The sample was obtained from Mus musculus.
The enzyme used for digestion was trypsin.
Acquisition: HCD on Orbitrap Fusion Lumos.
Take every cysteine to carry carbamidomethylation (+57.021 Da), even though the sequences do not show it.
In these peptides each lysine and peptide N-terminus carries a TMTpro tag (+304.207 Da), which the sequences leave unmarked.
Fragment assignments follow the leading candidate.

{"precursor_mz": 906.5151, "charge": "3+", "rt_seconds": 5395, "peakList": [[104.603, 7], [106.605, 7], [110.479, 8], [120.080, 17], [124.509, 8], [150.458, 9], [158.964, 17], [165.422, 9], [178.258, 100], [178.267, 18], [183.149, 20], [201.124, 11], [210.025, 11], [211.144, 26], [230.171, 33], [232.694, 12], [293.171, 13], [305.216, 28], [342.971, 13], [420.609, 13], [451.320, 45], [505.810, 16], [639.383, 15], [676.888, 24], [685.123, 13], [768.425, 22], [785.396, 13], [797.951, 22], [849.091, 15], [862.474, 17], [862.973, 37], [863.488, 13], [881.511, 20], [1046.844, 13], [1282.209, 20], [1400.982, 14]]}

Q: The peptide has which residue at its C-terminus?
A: Lysine, i.e. K.

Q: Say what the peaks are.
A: 451.320 = y_1, 639.383 = y_3, 768.425 = y_4, 881.511 = y_5, 505.810 = b_4^2, 676.888 = b_7^2, 797.951 = b_9^2, 862.474 = b_10^2, 305.216 = intact tag

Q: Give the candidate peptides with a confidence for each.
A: DGKTLNDELEIIEGMK
Probability: 0.99

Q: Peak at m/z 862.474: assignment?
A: At m/z 862.474: b_10^2, corresponding to the first 10 residues (DGKTLNDELE), charge 2+.

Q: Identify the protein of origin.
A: 60 kDa heat shock protein, mitochondrial (Hspd1, P63038), residues 203 to 218.

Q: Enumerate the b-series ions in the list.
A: b4, b7, b9 and b10.

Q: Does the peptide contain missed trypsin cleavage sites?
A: 1 (after K3).